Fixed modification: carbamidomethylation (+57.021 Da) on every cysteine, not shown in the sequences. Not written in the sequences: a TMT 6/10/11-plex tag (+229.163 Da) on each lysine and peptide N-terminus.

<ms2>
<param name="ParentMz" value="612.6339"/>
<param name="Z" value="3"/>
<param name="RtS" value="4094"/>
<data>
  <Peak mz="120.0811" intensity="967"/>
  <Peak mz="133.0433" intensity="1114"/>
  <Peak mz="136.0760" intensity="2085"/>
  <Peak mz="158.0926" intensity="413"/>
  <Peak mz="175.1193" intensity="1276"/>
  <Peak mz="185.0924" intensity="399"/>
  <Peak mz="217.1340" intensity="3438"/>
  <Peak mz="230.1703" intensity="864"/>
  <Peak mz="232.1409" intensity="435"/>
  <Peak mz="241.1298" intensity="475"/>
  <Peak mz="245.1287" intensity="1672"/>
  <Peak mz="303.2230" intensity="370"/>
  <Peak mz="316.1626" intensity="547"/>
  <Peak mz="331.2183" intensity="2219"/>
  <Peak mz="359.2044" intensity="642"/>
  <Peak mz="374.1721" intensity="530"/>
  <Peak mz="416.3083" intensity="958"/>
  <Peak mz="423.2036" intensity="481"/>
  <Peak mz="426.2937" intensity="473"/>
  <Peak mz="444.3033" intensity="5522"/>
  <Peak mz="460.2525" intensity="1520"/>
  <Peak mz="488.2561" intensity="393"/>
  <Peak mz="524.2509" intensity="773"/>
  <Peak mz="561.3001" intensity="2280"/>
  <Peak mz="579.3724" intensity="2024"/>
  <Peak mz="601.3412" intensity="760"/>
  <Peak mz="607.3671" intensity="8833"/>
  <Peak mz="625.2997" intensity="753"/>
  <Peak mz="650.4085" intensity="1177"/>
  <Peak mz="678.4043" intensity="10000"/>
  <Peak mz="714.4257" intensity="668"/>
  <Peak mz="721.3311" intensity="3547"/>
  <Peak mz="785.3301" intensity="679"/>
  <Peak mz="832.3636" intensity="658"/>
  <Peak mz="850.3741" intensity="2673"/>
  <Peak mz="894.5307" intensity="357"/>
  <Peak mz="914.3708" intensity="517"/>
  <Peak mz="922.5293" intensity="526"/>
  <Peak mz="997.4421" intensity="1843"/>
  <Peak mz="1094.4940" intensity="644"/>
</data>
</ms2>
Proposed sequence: TLYAPFECTTTM[Oxidation]R
Reliability: 0.99
PTMs: oxidation on M12; Chemical formula: C77[13C]4H127N18[15N]O25S2; Share of listed intensity explained: 93%; Backbone bonds with an ion: 10 of 12; Measured neutral mass: 1834.880 Da
Marked peaks:
- immonium F, 120.08
- immonium C(cam), 133.04
- immonium Y, 136.08
- y1-NH3+, 158.09
- y1+, 175.12
- int. PF-CO, 217.13
- cleaved tag, 230.17
- int. PF, 245.13
- a1+, 303.22
- b1+, 331.22
- y3-CH4SO+, 359.20
- int. PFE, 374.17
- a2+, 416.31
- y3+, 423.20
- b2-H2O+, 426.29
- b2+, 444.30
- y4-CH4SO+, 460.25
- y4+, 524.25
- y5-CH4SO+, 561.30
- a3+, 579.37
- b3+, 607.37
- y5+, 625.30
- a4+, 650.41
- b4+, 678.40
- y6-CH4SO+, 721.33
- y6+, 785.33
- y7-CH4SO+, 850.37
- a6+, 894.53
- y7+, 914.37
- b6+, 922.53
- y8-CH4SO+, 997.44
- y9-CH4SO+, 1094.49

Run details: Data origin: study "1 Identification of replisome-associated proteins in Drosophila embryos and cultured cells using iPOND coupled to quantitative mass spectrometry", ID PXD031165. Organism of origin: Drosophila melanogaster. The protein sample was treated with trypsin for digestion. The experiment used HCD for fragmentation.